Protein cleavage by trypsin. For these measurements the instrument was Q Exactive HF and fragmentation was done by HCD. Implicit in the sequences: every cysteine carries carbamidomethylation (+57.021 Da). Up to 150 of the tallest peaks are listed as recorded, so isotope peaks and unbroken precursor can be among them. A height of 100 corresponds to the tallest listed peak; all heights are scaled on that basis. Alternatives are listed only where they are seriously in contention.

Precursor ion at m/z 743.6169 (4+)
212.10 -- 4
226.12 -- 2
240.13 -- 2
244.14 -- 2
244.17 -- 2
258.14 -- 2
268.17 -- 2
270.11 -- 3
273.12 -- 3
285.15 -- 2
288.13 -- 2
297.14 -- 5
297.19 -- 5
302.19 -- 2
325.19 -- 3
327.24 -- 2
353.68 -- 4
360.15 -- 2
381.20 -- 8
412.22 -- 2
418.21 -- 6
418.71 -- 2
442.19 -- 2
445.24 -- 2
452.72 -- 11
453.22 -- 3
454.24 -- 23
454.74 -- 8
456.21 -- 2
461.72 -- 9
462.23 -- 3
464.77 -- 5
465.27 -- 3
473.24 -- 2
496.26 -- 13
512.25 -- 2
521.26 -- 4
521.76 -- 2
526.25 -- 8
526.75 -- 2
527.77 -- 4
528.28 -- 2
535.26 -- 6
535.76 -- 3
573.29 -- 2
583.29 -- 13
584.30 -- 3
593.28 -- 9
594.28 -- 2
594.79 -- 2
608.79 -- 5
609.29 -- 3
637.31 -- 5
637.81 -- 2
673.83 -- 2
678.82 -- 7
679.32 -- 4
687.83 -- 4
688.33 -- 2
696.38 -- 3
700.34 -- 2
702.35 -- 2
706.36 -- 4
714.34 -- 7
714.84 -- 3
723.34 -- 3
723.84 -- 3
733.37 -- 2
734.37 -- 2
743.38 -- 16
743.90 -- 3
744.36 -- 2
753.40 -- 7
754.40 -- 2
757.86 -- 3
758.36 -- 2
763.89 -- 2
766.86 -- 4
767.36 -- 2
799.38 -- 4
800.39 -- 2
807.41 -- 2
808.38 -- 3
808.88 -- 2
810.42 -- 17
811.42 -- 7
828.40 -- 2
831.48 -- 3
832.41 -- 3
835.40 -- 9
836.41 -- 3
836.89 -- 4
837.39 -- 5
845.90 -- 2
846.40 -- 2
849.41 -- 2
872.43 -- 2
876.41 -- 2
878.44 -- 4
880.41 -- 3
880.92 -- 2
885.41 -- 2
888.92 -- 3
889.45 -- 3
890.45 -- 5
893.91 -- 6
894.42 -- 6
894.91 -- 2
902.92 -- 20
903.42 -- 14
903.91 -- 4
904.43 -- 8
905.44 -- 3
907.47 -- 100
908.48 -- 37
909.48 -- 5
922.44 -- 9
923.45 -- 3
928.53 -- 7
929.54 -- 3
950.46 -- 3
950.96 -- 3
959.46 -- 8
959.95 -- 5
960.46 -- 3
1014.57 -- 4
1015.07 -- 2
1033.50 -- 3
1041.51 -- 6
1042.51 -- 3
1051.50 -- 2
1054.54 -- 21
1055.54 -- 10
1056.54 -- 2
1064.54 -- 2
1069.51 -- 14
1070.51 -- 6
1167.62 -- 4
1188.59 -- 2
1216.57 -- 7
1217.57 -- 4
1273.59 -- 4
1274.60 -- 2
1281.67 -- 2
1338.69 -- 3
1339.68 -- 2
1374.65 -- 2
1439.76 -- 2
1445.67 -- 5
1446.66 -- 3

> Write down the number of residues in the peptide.
Its length is 28 residues.

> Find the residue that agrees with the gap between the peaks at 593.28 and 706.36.
The spacing of 113.08 matches leucine or isoleucine (L/I), whose residue mass is 113.08.

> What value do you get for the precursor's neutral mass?
M = (m/z − 1.00728) × 4 = 2970.438 Da.

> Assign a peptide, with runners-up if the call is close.
#1 SRHPDLESFFGTASTGNIFPGGLSPSHR - 99%

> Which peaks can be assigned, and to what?
212.10 internal PGG; 240.13 internal GLS-H2O; 244.14 b2; 258.14 internal GLS; 273.12 internal TGN; 285.15 internal GNI; 288.13 b5-H2O++; 297.14 b5++; 325.19 internal PGGL; 353.68 b6++; 360.15 internal STGN; 381.20 b3; 412.22 internal PGGLS; 418.21 b7++; 418.71 b7++ 13C; 445.24 y9-H2O++; 452.72 b8-H2O++; 453.22 b8-H2O++ 13C; 454.24 y9++; 454.74 y9++ 13C; 461.72 b8++; 462.23 b8++ 13C; 496.26 y4; 526.25 b9-H2O++; 526.75 b9-H2O++ 13C; 527.77 y10++; 528.28 y10++ 13C; 535.26 b9++; 535.76 b9++ 13C; 583.29 y5; 584.30 y5 13C; 593.28 b5; 594.28 b5 13C; 608.79 b10++; 609.29 b10++ 13C; 637.31 b11++; 637.81 b11++ 13C; 678.82 b12-H2O++; 679.32 b12-H2O++ 13C; 687.83 b12++; 688.33 b12++ 13C; 696.38 y6; 706.36 b6; 714.34 b13-H2O++; 714.84 b13-H2O++ 13C; 723.34 b13++; 723.84 b13++ 13C; 753.40 y7; 754.40 y7 13C; 757.86 b14-H2O++; 758.36 b14-H2O++ 13C; 763.89 y15++; 766.86 b14++; 767.36 b14++ 13C; 807.41 a7; 808.38 b15-H2O++; 808.88 b15-H2O++ 13C; 810.42 y8; 811.42 y8 13C; 835.40 b7; 836.41 b7 13C; 836.89 b16-H2O++; 837.39 b16-H2O++ 13C; 845.90 b16++; 846.40 b16++ 13C; 878.44 y18++; 889.45 y9-H2O; 890.45 y9-NH3; 893.91 b17-H2O++; 894.42 b17-H2O++ 13C; 894.91 b17-H2O++ 13C2; 902.92 b17++; 903.42 b17++ 13C; 903.91 b17++ 13C2; 907.47 y9; 908.48 y9 13C; 909.48 y9 13C2; 922.44 b8; 923.45 b8 13C; 950.46 b18-H2O++; 950.96 b18-H2O++ 13C; 959.46 b18++; 959.95 b18++ 13C; 960.46 b18++ 13C2; 1041.51 a9; 1042.51 a9 13C; 1051.50 b9-H2O; 1054.54 y10; 1055.54 y10 13C; 1056.54 y10 13C2; 1069.51 b9; 1070.51 b9 13C; 1167.62 y11; 1188.59 a10; 1216.57 b10; 1217.57 b10 13C; 1273.59 b11; 1274.60 b11 13C; 1281.67 y12; 1338.69 y13; 1339.68 y13 13C; 1374.65 b12; 1445.67 b13

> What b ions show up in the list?
b2, b3, b5, b6, b7, b8, b9, b10, b11, b12, b13, b14, b16, b17 and b18.